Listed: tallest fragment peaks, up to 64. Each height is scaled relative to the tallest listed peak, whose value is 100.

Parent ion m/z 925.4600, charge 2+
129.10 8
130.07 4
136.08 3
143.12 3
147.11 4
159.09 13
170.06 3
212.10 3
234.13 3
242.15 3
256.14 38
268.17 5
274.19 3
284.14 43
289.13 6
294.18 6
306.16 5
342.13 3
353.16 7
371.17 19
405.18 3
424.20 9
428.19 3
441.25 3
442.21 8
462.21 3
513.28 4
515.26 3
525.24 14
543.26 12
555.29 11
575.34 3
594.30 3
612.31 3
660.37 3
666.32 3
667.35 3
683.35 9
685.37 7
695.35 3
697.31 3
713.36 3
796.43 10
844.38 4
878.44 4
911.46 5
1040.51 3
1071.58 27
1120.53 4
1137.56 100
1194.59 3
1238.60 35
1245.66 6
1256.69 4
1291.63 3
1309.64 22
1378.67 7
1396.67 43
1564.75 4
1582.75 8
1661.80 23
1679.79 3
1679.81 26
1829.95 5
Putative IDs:
* GLPWSATPEDIQNFFK | very high
Modified residues: none; Monoisotopic mass: 1848.9046 Da; Precursor mass error: +0.4 ppm; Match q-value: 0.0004; Source protein: RRM domain-containing protein (NEMVEDRAFT_v1g115454, A7SEP3); Protein's organism: Nematostella vectensis; Observed mass: 1848.905 Da
Peak assignments:
  129.10 y1-18
  143.12 a2
  147.11 y1
  159.09 imm W
  242.15 internal-IQ
  256.14 internal-PW-28
  268.17 b3
  284.14 internal-PW
  294.18 y2
  342.13 internal-PED
  353.16 internal-PWS-18
  371.17 internal-PWS
  441.25 y3
  442.21 internal-PWSA
  543.26 internal-PWSAT
  555.29 y4
  594.30 b6-18
  612.31 b6
  666.32 y5-17
  683.35 y5
  685.37 a7
  695.35 b7-18
  697.31 internal-PEDIQN
  713.36 b7
  796.43 y6
  911.46 y7
  1040.51 y8
  1120.53 y9-17
  1137.56 y9
  1238.60 y10
  1291.63 y11-18
  1309.64 y11
  1378.67 y12-18
  1396.67 y12
  1564.75 y13-18
  1582.75 y13
  1661.80 y14-18
  1679.81 y14

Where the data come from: The biological material was derived from Nematostella vectensis. For digestion, trypsin was used. Acquired on Q Exactive. The peak lists were processed by MaxQuant, which moves fragments of known charge to their 1+ m/z.